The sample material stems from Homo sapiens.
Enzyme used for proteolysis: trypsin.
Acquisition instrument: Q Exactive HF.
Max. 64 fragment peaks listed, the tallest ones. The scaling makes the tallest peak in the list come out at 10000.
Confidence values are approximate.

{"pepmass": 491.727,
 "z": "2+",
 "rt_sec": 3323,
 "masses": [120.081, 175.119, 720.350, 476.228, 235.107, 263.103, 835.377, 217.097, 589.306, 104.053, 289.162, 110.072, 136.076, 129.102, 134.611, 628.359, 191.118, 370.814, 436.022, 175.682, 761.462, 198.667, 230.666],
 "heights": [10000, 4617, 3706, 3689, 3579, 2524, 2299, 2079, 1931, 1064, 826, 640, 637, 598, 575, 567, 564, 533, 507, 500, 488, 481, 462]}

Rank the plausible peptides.
FDMIWDR
Confidence: 0.99
Alternatives: none found

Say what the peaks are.
* 120.08 = immonium F
* 175.12 = y1
* 720.35 = y5
* 476.23 = y3
* 235.11 = a2
* 263.10 = b2
* 835.38 = y6
* 589.31 = y4
* 104.05 = immonium M

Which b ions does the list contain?
b2.

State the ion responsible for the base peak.
The annotation at m/z 120.081 is immonium F, which stands for the immonium ion of phenylalanine.

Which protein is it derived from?
Thiopurine S-methyltransferase (TPMT, P51580), residues 146 to 152.